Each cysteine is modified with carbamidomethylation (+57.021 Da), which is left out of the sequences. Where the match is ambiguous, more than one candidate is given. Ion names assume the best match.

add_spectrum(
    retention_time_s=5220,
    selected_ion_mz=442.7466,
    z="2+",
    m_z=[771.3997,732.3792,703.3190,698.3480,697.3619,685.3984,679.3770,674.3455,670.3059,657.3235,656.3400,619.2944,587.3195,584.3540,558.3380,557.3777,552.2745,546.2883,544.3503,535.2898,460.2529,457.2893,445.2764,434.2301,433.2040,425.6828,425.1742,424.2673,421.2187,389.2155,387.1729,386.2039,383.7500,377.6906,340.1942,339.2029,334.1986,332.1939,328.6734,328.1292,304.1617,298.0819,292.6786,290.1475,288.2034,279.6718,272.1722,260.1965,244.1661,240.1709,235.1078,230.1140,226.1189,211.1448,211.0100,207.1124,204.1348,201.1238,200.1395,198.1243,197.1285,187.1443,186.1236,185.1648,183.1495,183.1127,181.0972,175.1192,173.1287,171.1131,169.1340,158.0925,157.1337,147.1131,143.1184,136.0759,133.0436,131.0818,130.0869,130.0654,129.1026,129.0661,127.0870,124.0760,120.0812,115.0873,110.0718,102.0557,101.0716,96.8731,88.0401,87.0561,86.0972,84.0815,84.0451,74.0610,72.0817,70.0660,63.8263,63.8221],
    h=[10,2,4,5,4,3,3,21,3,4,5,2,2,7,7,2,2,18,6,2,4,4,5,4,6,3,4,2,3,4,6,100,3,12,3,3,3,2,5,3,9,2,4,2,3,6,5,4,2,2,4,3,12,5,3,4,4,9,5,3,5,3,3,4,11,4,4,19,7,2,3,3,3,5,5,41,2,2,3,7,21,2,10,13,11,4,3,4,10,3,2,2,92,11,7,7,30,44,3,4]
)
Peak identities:
70.0660 Imm-P
84.0451 Imm-E-H2O
86.0972 Imm-L/I
101.0716 Imm-Q
102.0557 Imm-E
158.0925 y1-NH3
175.1192 y1
183.1495 a2
198.1243 internal PQ-CO
211.1448 b2
226.1189 internal PQ
304.1617 y2
328.6734 y5-H2O++
339.2029 b3
377.6906 y6-NH3++
386.2039 y6++
433.2040 y3
434.2301 parent-NH3++
546.2883 y4
656.3400 y5-H2O
657.3235 y5-NH3
674.3455 y5
771.3997 y6
Interpretation: LPQLEER
Posterior probability: 99%
PTMs: none
Chemical formula: C38H65N11O13
Intensity explained: 51%
Backbone bonds with an ion: 6 of 6
Precursor neutral mass: 883.479 Da
Residues whose order the peaks leave open: none

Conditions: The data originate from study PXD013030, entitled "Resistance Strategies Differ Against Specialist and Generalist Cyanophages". Conditions of this sample: organism: Synechococcus; treatment: cyanophage infection. Digestion: trypsin. Instrument: Q Exactive; fragmentation: HCD.